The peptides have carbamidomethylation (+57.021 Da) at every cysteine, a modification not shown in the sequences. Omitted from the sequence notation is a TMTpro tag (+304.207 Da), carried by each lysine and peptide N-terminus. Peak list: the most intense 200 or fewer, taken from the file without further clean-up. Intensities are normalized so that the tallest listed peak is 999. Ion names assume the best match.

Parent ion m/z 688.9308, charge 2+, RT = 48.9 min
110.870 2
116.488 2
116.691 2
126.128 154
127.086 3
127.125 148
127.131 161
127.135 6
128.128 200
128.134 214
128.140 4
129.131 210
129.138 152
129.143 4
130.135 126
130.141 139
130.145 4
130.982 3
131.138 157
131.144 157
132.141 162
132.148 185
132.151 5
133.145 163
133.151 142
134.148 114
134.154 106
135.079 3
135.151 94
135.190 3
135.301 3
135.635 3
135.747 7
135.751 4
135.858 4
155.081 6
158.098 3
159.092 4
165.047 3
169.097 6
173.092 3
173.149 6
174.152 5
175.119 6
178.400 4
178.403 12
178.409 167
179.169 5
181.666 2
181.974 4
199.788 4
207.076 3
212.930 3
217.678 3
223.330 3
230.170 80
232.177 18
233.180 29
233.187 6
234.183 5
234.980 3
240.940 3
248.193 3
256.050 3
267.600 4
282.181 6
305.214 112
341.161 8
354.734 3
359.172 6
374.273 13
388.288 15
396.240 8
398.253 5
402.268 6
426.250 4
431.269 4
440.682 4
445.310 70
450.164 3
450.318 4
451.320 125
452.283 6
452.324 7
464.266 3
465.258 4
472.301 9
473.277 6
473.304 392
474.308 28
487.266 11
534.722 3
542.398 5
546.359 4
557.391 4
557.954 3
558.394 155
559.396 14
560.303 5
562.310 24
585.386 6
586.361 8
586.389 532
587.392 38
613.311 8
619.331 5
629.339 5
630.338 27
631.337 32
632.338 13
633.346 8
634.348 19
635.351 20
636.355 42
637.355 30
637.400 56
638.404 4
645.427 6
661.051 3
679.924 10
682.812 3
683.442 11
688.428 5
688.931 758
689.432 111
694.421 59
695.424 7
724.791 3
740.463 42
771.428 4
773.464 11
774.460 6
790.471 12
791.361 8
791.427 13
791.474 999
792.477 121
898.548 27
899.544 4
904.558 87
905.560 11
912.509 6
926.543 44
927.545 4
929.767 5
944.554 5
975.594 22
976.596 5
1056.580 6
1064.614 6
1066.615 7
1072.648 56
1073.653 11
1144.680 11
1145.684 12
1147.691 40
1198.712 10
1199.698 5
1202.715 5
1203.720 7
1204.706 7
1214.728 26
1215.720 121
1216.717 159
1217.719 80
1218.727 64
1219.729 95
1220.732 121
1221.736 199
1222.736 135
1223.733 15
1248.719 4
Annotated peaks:
451.320  y1
637.400  y2
694.421  y3
791.474  y4
396.240  y4^2
904.558  y5
975.594  y6
402.268  b1
473.304  b2
586.389  b3
683.442  b4
740.463  b5
926.543  b6
773.464  y4-H2O
374.273  a1
445.310  a2
558.394  a3
898.548  a6
679.924  prec-H2O^2
688.931  prec^2
127.086  int PG-CO
155.081  int PG
282.181  int ALP
341.161  int PGW
159.092  W immonium
305.214  intact tag
126.128  reporter
127.125  reporter
127.131  reporter
127.135  reporter
128.128  reporter
128.134  reporter
128.140  reporter
129.131  reporter
129.138  reporter
129.143  reporter
130.135  reporter
130.141  reporter
130.145  reporter
131.138  reporter
131.144  reporter
132.141  reporter
132.148  reporter
132.151  reporter
133.145  reporter
133.151  reporter
134.148  reporter
134.154  reporter
135.151  reporter
452.324  y1 13C
474.308  b2 13C
559.396  a3 13C
587.392  b3 13C
638.404  y2 13C
689.432  prec^2 13C
695.424  y3 13C
792.477  y4 13C
899.544  a6 13C
905.560  y5 13C
927.545  b6 13C
976.596  y6 13C
Proposed peptides:
1. PALPGWK (very strong)
Modified residues: only the fixed ones | Intensity explained: 76% | Bonds covered: 6 of 6 | Protein match: Phosphoenolpyruvate carboxykinase [GTP], mitochondrial (PCK2, Q16822) | Species: Homo sapiens | Measured neutral mass: 1375.847 Da

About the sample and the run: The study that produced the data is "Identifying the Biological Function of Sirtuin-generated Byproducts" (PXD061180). Sample species: Homo sapiens. Protease for the digest: trypsin. Instrument used: Orbitrap Fusion Lumos. Fragmentation used: HCD.